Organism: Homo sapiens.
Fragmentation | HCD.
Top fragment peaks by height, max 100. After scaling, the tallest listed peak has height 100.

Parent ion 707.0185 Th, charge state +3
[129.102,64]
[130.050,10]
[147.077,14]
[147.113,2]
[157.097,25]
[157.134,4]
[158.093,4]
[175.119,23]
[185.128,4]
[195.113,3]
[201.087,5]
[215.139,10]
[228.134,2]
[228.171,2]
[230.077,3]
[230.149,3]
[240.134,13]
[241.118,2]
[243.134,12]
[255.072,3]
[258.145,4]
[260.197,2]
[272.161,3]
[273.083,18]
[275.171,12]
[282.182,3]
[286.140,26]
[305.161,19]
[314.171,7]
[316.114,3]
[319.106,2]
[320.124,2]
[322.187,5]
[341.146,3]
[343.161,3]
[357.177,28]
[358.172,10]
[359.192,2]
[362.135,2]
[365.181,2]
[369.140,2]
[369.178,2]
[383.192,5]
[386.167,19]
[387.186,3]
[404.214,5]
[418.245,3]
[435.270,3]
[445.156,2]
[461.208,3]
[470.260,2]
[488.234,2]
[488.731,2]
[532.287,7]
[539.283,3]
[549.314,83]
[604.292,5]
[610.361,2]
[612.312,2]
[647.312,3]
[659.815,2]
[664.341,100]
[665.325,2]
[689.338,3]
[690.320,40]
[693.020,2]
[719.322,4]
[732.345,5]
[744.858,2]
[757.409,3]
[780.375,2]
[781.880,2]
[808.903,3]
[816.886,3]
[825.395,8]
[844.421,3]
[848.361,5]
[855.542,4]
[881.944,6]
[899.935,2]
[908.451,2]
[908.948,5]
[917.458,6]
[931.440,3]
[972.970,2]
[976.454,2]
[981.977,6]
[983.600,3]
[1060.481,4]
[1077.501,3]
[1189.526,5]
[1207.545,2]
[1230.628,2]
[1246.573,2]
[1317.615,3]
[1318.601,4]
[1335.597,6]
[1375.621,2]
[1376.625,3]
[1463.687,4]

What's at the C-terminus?
The residue is glutamine (Q).

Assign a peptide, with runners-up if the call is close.
- [+43.0058]-LEALSVKEETKEDAEEKQ: very high, 99%

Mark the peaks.
129.102 [a1], 130.050 [y1-NH3], 147.077 [y1], 157.097 [b1], 258.145 [a2], 272.161 [int(ALS)], 275.171 [y2], 286.140 [b2], 314.171 [int(EAL)], 316.114 [int(EDA)], 357.177 [b3], 359.192 [int(ETK)], 387.186 [y3-NH3], 404.214 [y3], 445.156 [int(EDAE)], 470.260 [b4], 488.234 [int(KEET)], 488.731 [y8²⁺], 539.283 [b5-H2O], 604.292 [y5], 719.322 [y6], 732.345 [y12²⁺], 781.880 [y13²⁺], 816.886 [y14-NH3²⁺], 825.395 [y14²⁺], 848.361 [y7], 881.944 [y15²⁺], 908.451 [y16-H2O²⁺], 908.948 [y16-NH3²⁺], 917.458 [y16²⁺], 972.970 [y17-H2O²⁺], 976.454 [y8], 981.977 [y17²⁺], 1060.481 [y9-NH3], 1077.501 [y9], 1189.526 [y10-NH3], 1335.597 [y11], 1463.687 [y12]

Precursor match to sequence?
The expected m/z is 707.0182, making the error +0.4 ppm.

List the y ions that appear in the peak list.
y1, y2, y3, y5, y6, y7, y8, y9, y11, y12, y13, y14, y15, y16 and y17.

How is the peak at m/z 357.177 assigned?
That's b3 at m/z 357.177, in other words the first 3 residues (LEA), charge 1+.